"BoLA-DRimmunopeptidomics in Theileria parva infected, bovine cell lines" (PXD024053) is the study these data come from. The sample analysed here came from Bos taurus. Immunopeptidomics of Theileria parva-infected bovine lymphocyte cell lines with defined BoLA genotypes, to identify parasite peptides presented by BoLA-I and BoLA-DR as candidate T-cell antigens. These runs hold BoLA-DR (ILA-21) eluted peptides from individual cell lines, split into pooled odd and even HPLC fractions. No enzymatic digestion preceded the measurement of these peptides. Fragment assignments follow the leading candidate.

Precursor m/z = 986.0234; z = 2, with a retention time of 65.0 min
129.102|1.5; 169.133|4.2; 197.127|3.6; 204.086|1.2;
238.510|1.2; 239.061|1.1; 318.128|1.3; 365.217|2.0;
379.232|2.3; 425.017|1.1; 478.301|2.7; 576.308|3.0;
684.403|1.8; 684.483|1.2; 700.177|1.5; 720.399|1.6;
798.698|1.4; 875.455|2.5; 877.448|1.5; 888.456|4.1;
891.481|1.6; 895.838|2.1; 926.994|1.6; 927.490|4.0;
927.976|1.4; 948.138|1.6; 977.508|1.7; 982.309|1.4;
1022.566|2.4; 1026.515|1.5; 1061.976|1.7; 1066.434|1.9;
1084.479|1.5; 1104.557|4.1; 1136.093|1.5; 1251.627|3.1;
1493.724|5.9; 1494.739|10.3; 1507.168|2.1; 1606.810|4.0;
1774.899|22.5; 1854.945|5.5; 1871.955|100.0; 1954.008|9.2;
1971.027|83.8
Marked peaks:
169.133  a2
197.127  b2
365.217  b4
379.232  int. PPAI
478.301  b5
576.308  y5
720.399  b7
875.455  y8
977.508  parent-NH3^2+
1104.557  y10
1251.627  y11
1493.724  y13
1494.739  y13 iso1
1606.810  y14
1774.899  y16
1871.955  y17
1971.027  parent
Candidate: VPPAINQFTQALDRQTAT, 0.90
Molecular formula: C86H139N25O28 | Bond coverage: 8 of 17 | Taxon: Bos taurus | Observed mass: 1970.032 Da | Order not fixed by the main ion series: P3-A4, N6-Q7, T9-Q10, A11-D13, R14-T18